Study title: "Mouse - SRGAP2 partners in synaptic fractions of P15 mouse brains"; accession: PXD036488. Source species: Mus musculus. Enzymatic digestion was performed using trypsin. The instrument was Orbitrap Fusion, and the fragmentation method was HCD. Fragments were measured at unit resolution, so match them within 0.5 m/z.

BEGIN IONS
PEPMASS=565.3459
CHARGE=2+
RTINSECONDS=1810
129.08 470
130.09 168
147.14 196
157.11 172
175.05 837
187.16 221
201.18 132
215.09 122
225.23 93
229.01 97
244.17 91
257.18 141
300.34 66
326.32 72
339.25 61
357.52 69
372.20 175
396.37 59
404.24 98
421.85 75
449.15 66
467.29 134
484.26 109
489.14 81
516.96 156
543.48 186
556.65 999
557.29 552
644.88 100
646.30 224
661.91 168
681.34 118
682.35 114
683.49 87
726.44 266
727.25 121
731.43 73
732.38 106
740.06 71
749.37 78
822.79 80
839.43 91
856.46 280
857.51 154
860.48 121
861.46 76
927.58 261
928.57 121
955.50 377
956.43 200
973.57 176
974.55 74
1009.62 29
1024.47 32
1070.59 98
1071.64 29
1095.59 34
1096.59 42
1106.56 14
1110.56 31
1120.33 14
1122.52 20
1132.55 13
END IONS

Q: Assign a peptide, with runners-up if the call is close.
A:
1) RLQTFPLVR: 99%

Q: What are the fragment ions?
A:
129.08	a1
157.11	y1-H2O
175.05	y1
257.18	y2-NH3
372.20	b6++
421.85	y7-H2O++
467.29	y4-NH3
484.26	y4
556.65	parent-H2O++
557.29	parent-NH3++
646.30	b5
726.44	b6-NH3
727.25	b6-NH3 isotope
732.38	y6
839.43	b7-NH3
856.46	b7
857.51	b7 isotope
860.48	y7
861.46	y7 isotope
955.50	b8
956.43	b8 isotope
973.57	y8
974.55	y8 isotope